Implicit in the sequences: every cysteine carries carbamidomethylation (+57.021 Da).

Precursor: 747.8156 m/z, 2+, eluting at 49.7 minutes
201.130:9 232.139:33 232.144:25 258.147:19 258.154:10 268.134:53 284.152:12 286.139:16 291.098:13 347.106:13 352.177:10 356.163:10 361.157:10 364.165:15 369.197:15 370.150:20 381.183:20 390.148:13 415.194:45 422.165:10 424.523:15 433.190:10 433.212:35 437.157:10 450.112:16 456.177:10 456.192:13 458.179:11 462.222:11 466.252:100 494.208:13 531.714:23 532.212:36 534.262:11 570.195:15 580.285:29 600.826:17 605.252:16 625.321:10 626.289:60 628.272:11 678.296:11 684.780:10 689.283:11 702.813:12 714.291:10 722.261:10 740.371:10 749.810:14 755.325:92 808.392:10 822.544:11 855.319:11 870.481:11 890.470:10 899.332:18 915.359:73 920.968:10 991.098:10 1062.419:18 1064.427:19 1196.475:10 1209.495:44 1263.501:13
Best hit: (+27.99)-VASFFCECPHGR [fairly confident, 90%]
Mods: formylation on the N-terminus
Chemical formula: C64H91N19O19S2
Error: -0.9 ppm
Share of listed intensity explained: 56%
Bonds covered: 8 of 11
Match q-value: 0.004
Observed mass: 1493.617 Da
Order not shown by the fragments: V1-S3, G11-R12
Labelled peaks: y4 (466.252), y6 (755.325), y7 (915.359), y5 (626.289), b3-18 (268.134), b4-18 (415.194), y9 (1209.495), b4 (433.212), y2 (232.139), b5 (580.285), y8^2 (531.714), a3 (258.147), y8 (1062.419), b3 (286.139), y9^2 (605.252), internal CEC (450.112), y3 (369.197), b10 (1263.501), y7^2 (458.179), y3-17 (352.177)

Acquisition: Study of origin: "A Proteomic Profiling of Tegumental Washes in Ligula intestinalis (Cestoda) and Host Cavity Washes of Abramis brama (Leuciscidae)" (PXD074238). Sample details: extract: PBS wash with protease inhibitors. Digested with trypsin. Acquisition was done on timsTOF Pro.